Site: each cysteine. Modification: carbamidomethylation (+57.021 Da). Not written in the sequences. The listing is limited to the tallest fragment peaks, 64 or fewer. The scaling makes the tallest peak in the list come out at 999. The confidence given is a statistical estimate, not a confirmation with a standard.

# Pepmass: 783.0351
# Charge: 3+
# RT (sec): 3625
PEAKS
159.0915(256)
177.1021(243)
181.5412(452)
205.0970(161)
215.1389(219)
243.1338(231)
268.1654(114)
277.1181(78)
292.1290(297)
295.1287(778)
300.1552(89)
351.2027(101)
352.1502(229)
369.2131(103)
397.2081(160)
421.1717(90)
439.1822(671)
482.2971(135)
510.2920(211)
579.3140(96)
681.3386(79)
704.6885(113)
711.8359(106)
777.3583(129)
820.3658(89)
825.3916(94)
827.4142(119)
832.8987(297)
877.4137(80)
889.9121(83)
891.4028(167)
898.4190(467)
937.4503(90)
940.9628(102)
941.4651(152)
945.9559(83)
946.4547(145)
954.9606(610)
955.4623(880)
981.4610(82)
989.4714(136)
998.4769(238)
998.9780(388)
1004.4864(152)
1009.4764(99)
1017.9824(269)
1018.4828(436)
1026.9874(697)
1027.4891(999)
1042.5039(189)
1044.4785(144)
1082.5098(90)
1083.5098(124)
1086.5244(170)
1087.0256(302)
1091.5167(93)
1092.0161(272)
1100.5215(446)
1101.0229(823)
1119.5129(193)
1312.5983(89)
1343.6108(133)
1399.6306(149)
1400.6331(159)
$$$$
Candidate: IEGPLSTETNWDIAHMISGFE (near certain)
PTMs: none; Matched intensity: 83%; From protein: Proteasome subunit beta type-4 (PSMB4, P28070); Organism: Homo sapiens; Observed mass: 2346.083 Da
Explained peaks: {"1027.4891": "b19²⁺ M+1", "955.4623": "b17²⁺ M+1", "1101.0229": "b20²⁺ M+1", "295.1287": "y2", "1026.9874": "b19²⁺", "439.1822": "y4", "954.9606": "b17²⁺", "898.4190": "b16²⁺", "1100.5215": "b20²⁺", "1018.4828": "b19-NH3²⁺", "998.9780": "b18²⁺ M+1", "832.8987": "b15²⁺", "292.1290": "int. SGF", "1092.0161": "b20-NH3²⁺", "1017.9824": "b19-H2O²⁺", "159.0915": "Imm-W", "177.1021": "int. GF-CO", "998.4769": "b18²⁺", "243.1338": "b2", "352.1502": "y3", "215.1389": "a2", "510.2920": "b5", "1119.5129": "y10", "1042.5039": "b10", "891.4028": "y8", "205.0970": "int. GF", "397.2081": "b4", "1004.4864": "y9", "946.4547": "b17-NH3²⁺", "1044.4785": "y19-NH3²⁺", "989.4714": "b18-H2O²⁺", "482.2971": "a5", "1343.6108": "b12", "777.3583": "precursor-NH3³⁺", "827.4142": "b8", "268.1654": "int. GPL", "369.2131": "a4", "579.3140": "b6-H2O", "1091.5167": "b20-H2O²⁺", "421.1717": "y4-H2O", "300.1552": "b3", "820.3658": "y7", "889.9121": "b16-NH3²⁺", "945.9559": "b17-H2O²⁺", "277.1181": "y2-H2O"}

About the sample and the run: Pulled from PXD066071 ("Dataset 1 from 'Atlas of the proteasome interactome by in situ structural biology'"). Sample organism: Homo sapiens. Cells crosslinked with SDA and UV, streptavidin pull-down, TEV elution, digestion; peptides fractionated by size exclusion (Superdex 30) then SCX; Orbitrap Eclipse, BoxCar acquisition, optional FAIMS. The sample: treatment: in situ SDA crosslinking with UV; fraction: SEC fraction 6. The proteins were cleaved with trypsin. Acquisition instrument: Orbitrap Eclipse.